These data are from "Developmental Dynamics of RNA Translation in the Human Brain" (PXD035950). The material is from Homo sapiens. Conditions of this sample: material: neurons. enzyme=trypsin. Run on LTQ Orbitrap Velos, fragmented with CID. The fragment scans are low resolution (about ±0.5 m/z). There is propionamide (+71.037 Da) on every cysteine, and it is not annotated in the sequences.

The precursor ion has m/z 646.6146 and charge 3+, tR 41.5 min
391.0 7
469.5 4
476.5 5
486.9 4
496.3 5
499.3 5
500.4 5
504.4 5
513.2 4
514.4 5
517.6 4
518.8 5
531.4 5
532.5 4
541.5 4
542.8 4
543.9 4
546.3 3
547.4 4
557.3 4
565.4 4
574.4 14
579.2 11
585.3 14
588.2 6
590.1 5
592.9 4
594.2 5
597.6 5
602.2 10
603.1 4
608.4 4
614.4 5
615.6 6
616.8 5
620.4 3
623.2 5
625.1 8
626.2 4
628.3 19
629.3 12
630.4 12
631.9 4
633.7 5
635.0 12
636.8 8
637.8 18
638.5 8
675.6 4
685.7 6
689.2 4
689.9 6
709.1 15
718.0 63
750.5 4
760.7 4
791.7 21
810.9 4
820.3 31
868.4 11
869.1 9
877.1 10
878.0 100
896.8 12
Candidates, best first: {"AIDGFGTESM(+15.99)THADAQDR": 0.98}
PTMs: oxidation on M10; Formula: C78H120N24O32S; Monoisotopic mass: 1936.8221 Da; Matched intensity: 25%; Bonds covered: 5 of 17; Protein match: PDZ and LIM domain protein 3 (PDLIM3, Q53GG5); Location: 51-68; Neutral mass: 1936.822 Da; Residues whose order the peaks leave open: A1-I2, G6-E8, S9-R18
Annotation:
m/z 574.4: y10++
m/z 718.0: y13++
m/z 791.7: y14++
m/z 820.3: y15++
m/z 585.3: y16+++
m/z 868.4: y16-H2O++